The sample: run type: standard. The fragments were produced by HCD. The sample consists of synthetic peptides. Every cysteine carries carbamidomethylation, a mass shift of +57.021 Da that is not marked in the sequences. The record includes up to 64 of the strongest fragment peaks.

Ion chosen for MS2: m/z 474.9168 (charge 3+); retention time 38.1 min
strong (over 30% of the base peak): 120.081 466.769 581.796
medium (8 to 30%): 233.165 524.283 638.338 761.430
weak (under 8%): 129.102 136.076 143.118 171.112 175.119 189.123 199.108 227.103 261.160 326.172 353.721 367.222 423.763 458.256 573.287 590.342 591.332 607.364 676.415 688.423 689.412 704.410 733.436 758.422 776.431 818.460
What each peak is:
- 175.119: y1
- 607.364: y4
- 353.721: y5^2
- 466.769: y7^2
- 524.283: y8^2
- 581.796: y9^2
- 638.338: y10^2
- 261.160: b2
- 590.342: y4-NH3
- 689.412: y5-NH3
- 458.256: y7-NH3^2
- 573.287: y9-NH3^2
- 233.165: a2
- 199.108: internal PE-CO
- 227.103: internal PE
- 326.172: internal PEV
- 758.422: internal PEVYLR
- 120.081: immonium F
- 136.076: immonium Y
Possible peptides: {"FIDDPEVYLRR": "99%"}
Modifications: none; Intensity explained: 83%; Bond coverage: 7 of 10; Measured neutral mass: 1421.729 Da